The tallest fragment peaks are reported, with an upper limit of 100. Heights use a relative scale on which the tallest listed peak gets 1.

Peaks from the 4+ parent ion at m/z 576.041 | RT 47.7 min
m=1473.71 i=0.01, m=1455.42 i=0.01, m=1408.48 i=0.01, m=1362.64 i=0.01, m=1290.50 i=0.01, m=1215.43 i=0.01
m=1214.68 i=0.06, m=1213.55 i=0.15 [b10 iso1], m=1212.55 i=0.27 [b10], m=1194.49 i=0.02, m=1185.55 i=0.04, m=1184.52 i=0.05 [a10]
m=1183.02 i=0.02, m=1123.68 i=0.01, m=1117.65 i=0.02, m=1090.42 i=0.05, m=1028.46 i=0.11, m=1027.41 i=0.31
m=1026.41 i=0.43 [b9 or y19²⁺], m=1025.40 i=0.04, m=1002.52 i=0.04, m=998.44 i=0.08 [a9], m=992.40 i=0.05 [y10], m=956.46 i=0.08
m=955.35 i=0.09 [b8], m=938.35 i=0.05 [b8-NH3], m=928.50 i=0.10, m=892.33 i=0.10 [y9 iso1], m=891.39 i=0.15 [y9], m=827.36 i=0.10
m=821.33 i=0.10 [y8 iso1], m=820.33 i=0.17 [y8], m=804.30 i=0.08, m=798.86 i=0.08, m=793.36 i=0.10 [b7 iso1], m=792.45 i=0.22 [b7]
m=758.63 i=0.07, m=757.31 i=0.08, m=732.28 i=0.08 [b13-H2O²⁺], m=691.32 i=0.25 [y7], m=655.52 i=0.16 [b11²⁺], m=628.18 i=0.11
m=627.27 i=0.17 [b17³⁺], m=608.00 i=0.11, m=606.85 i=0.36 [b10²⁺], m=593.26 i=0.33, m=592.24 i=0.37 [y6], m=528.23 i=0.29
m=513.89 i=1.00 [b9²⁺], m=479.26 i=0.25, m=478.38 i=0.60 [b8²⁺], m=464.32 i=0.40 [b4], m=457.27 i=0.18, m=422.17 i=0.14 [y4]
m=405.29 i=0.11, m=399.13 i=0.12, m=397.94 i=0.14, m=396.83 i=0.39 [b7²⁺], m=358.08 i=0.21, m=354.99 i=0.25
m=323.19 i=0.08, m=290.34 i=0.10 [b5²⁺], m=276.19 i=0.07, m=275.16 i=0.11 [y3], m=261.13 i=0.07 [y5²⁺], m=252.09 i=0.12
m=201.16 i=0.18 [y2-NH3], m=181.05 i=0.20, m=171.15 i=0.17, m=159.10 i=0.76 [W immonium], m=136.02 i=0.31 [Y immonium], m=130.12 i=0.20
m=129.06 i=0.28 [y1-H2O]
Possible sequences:
  HLRGDVNYAWPTAEVAVM(ox)GAK	99%
Formula: C102H157N29O30S; Monoisotopic mass: 2300.1372 Da; Bonds covered: 14 of 20; Order not shown by the fragments: H1-G4, V6-N7, G19-K21

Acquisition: The sample derives from Xenopus laevis. The study asks why the histone variant H3.3, and in particular its serine 31, is required for Xenopus gastrulation. Biotinylated H3.3 N-terminal tail peptides (wild type, S31A, phospho-mimic S31D) were used as baits in pull-downs from interphase or mitotic Xenopus egg extracts to identify proteins attracted or repelled by the S31 change. Sample conditions: material: egg extract; extract: biotinylated H3.3 N-terminal tail peptide pull-down, streptavidin beads. Proteolysis: trypsin. MS instrument: Orbitrap Fusion | fragmentation: HCD. Fragment tolerance: 0.5 m/z.